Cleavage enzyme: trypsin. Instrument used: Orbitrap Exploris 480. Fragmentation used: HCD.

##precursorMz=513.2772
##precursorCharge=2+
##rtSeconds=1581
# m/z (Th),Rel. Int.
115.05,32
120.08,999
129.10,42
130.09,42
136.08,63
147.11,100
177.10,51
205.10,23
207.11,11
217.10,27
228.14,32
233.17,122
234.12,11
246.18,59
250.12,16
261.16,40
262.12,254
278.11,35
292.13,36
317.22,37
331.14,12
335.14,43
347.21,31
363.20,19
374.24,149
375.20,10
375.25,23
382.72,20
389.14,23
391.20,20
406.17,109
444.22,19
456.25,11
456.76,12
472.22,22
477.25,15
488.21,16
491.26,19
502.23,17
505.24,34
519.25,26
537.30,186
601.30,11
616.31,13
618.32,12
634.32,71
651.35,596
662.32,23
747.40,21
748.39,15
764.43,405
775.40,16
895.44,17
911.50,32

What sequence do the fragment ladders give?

Precursor (2+) at m/z 513.2772: neutral mass 1024.540 Da.

The y-ion series, read from the C-terminus, with a start of 19.018 (water plus a proton):
y1 147.11: +128.09 = K
y2 246.18: +99.07 = V
y3 317.22: +71.04 = A
y4 374.24: +57.02 = G
y5 537.30: +163.06 = Y
y6 651.35: +114.05 = N
y7 764.43: +113.08 = L/I
y8 911.50: +147.07 = F
What remains between the final y ion and the whole peptide (MH+)? 114.05 = a mass that would fit N, or G + G

b series | from N-terminus | start H+ (1.007):
b 115.05: +114.04 = a mass that would fit N, or G + G
b 262.12: +147.07 = F

So far the sequence reads {114.04}FLNYGAVK, with masses in place of the unread parts. I and L are not distinguished.

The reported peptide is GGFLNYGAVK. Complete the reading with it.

114.04: GG, 114.043 by calculation
The whole peptide comes to 1024.534 Da, against 1024.540 measured.

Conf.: 99%
Annotated peaks: 120.08 = F immonium | 651.35 = y6 | 764.43 = y7 | 262.12 = b3 | 537.30 = y5 | 374.24 = y4 | 233.17 = internal FL-CO | 406.17 = internal NYGA | 147.11 = y1 | 634.32 = y6-NH3 | 136.08 = Y immonium | 246.18 = y2 | 177.10 = internal GF-CO | 335.14 = internal NYG | 129.10 = y1-H2O | 130.09 = y1-NH3 | 261.16 = internal FL | 317.22 = y3 | 292.13 = internal YGA | 278.11 = internal NY | 115.05 = b2 | 228.14 = internal LN | 911.50 = y8 | 205.10 = internal GF | 472.22 = b5-NH3 | 747.40 = y7-NH3 | 382.72 = y7++ | 250.12 = internal NY-CO | 456.76 = y8++ 13C | 234.12 = a3 | 456.25 = y8++